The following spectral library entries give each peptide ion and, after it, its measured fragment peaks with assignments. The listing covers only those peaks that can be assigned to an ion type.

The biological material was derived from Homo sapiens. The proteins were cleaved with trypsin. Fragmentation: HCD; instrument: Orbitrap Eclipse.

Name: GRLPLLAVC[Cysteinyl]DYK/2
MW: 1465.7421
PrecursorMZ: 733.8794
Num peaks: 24
129.1021 21 y1-H2O
130.0861 17 y1-NH3
136.0755 34 Y immonium
147.1127 32 y1
171.1117 6 int AV
197.1033 19 b2-NH3
214.1290 24 b2
292.1633 9 y2-H2O
310.1767 100 y2
338.0470 12 int C[Cysteinyl]D
361.2386 11 b7 2+
425.2034 19 y3
501.1125 12 int C[Cysteinyl]DY
537.3549 10 b5
622.4404 13 a6
647.2192 33 y4
650.4354 32 b6
693.4794 11 a7
721.4728 69 b7
746.2864 8 y5
792.5473 37 a8
817.3232 11 y6
820.5398 34 b8
1157.5824 68 b10
Confidence: 0.90